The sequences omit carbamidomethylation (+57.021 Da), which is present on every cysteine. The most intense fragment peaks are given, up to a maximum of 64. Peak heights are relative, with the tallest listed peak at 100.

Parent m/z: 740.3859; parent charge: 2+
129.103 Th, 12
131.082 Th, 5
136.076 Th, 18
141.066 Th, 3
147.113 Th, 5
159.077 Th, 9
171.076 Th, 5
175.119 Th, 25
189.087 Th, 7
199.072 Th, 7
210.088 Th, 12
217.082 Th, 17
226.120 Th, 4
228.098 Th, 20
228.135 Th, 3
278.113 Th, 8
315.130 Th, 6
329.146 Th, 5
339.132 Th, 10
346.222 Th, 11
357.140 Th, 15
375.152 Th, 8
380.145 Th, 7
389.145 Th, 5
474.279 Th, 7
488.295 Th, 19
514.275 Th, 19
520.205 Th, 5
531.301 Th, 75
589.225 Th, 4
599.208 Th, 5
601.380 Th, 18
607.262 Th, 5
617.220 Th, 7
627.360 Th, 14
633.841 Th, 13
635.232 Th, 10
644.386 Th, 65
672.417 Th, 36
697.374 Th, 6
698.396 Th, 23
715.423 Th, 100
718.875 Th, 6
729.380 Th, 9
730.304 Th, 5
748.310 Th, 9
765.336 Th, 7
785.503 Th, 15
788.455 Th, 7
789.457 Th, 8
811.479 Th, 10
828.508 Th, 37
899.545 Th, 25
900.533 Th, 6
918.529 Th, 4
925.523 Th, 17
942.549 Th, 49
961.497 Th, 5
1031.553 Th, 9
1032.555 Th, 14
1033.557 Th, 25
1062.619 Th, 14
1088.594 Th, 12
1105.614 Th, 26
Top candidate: GTSEYNLALGQK(+43.01)R (0.90)
Precursor error: +6.4 ppm | Share of listed intensity explained: 67% | Residues whose order the peaks leave open: G1-T2, S3-E4
Fragment assignments:
129.103 Th, 12 = n/a
131.082 Th, 5 = a2
136.076 Th, 18 = imm. Y
141.066 Th, 3 = b2-H2O
147.113 Th, 5 = n/a
159.077 Th, 9 = b2
171.076 Th, 5 = int TS-H2O
175.119 Th, 25 = y1
189.087 Th, 7 = int TS
199.072 Th, 7 = int SE-H2O
210.088 Th, 12 = n/a
217.082 Th, 17 = int SE
226.120 Th, 4 = n/a
228.098 Th, 20 = b3-H2O
228.135 Th, 3 = int NL
278.113 Th, 8 = int YN
315.130 Th, 6 = n/a
329.146 Th, 5 = n/a
339.132 Th, 10 = n/a
346.222 Th, 11 = y2
357.140 Th, 15 = b4-H2O
375.152 Th, 8 = b4
380.145 Th, 7 = int SEY
389.145 Th, 5 = n/a
474.279 Th, 7 = y3
488.295 Th, 19 = n/a
514.275 Th, 19 = y4-NH3
520.205 Th, 5 = b5-H2O
531.301 Th, 75 = y4
589.225 Th, 4 = n/a
599.208 Th, 5 = n/a
601.380 Th, 18 = n/a
607.262 Th, 5 = n/a
617.220 Th, 7 = n/a
627.360 Th, 14 = y5-NH3
633.841 Th, 13 = n/a
635.232 Th, 10 = b6-NH3
644.386 Th, 65 = y5
672.417 Th, 36 = n/a
697.374 Th, 6 = n/a
698.396 Th, 23 = y6-NH3
715.423 Th, 100 = y6
718.875 Th, 6 = n/a
729.380 Th, 9 = n/a
730.304 Th, 5 = n/a
748.310 Th, 9 = b7-NH3
765.336 Th, 7 = b7
785.503 Th, 15 = n/a
788.455 Th, 7 = n/a
789.457 Th, 8 = n/a
811.479 Th, 10 = y7-NH3
828.508 Th, 37 = y7
899.545 Th, 25 = n/a
900.533 Th, 6 = n/a
918.529 Th, 4 = n/a
925.523 Th, 17 = y8-NH3
942.549 Th, 49 = y8
961.497 Th, 5 = n/a
1031.553 Th, 9 = n/a
1032.555 Th, 14 = n/a
1033.557 Th, 25 = n/a
1062.619 Th, 14 = n/a
1088.594 Th, 12 = y9-NH3
1105.614 Th, 26 = y9

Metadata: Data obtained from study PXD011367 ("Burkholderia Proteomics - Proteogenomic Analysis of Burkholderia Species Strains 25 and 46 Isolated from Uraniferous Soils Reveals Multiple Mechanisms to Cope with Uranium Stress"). The sample analysed here came from Burkholderia sp. H5.7(2011). Recorded for this sample: strain: SRS-46; genome: SAMN08567954; material: cells; treatment: untreated (no uranium); dose: 0 µM uranium; time: 1 day; medium: 4 M medium with 0.04% yeast extract. Digestion of the proteins employed trypsin. MS used: Q Exactive.